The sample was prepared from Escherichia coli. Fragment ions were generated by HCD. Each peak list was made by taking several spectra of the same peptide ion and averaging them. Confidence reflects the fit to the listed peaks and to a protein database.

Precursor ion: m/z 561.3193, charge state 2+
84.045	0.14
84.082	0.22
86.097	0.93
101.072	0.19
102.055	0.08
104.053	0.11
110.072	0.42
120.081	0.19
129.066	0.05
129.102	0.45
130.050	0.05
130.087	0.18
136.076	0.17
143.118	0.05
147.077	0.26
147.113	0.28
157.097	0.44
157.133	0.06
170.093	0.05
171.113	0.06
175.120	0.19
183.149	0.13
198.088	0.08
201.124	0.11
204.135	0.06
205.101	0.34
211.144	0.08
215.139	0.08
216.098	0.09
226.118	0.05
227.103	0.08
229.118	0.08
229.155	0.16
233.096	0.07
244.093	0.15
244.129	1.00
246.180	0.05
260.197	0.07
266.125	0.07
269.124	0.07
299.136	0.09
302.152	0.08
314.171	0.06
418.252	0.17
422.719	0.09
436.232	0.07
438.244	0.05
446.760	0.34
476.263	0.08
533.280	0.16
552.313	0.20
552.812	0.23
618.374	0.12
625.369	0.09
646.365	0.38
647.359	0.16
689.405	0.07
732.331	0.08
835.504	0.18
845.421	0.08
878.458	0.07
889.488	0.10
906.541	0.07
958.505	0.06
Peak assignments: [(84.045, "imm. Q-NH3"), (84.082, "imm. K-NH3"), (86.097, "imm. L/I"), (101.072, "a1"), (110.072, "imm. H"), (129.102, "y1-H2O"), (130.087, "y1-NH3"), (147.113, "y1"), (198.088, "b2-H2O"), (216.098, "b2"), (260.197, "y2"), (269.124, "b3-H2O"), (418.252, "y7++"), (422.719, "b8-H2O++"), (552.313, "parent-H2O++"), (552.812, "parent-NH3++"), (625.369, "y5"), (689.405, "internal PLHDLL"), (732.331, "b7-NH3"), (835.504, "y7"), (845.421, "b8-NH3"), (906.541, "y8"), (958.505, "b9-NH3")]
Proposed peptide: QSAPLHDLLK
Probability: 99%
Runners-up: -
Chemical formula: C50H84N14O15 | Cleavages seen: 5 of 9 | Protein: D-alanyl-D-alanine carboxypeptidase DacB (dacB, P24228) | Species: Escherichia coli